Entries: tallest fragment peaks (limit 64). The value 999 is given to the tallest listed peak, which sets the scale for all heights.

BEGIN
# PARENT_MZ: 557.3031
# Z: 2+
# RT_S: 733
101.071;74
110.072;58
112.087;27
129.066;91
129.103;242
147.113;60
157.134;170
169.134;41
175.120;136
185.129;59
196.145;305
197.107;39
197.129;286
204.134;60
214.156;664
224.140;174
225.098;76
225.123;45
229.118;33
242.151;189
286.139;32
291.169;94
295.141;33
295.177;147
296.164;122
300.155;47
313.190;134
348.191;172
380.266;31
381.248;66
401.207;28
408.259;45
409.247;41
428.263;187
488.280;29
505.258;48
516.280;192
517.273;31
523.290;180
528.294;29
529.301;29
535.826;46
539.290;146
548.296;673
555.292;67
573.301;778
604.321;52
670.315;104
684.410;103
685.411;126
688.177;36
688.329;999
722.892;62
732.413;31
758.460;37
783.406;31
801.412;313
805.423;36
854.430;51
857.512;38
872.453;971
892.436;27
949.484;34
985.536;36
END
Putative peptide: QIAIDGPAGSGK - 0.99
Formula: C47H80N14O17; Monoisotopic mass: 1112.5826 Da; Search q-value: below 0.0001; Source protein: Cytidylate kinase (cmk, A0A8S0WPN0); Order not shown by the fragments: P7-A8
Annotated peaks: {"101.071": "a1", "129.066": "int(AG)", "129.103": "y1-18", "147.113": "y1", "157.134": "int(IA-28)", "185.129": "int(IA)", "204.134": "y2", "214.156": "a2", "224.140": "b2-18", "225.123": "b2-17", "229.118": "int(ID)", "242.151": "b2", "286.139": "int(IDG)", "291.169": "y3", "295.177": "b3-18", "296.164": "b3-17", "300.155": "int(AID)", "313.190": "b3", "348.191": "y4", "401.207": "y9(2+)", "408.259": "b4-18", "409.247": "b4-17", "516.280": "y6", "523.290": "b5-18", "548.296": "prec-18(2+)", "555.292": "y7-18", "573.301": "y7", "670.315": "y8-18", "688.329": "y8", "783.406": "y9-18", "801.412": "y9", "805.423": "b9-18", "854.430": "y10-18", "872.453": "y10", "949.484": "b11-18", "985.536": "y11"}

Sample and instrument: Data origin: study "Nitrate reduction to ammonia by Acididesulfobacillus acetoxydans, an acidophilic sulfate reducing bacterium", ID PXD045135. Source organism: Acididesulfobacillus acetoxydans. Sample details: strain: DSM 29876; material: cells; medium: anoxic basal medium with glycerol and yeast extract; time: mid-exponential phase; treatment: sulfate as electron acceptor (20 mM sulfate). Proteolysis was carried out with trypsin. Setup: Orbitrap Exploris 480, HCD.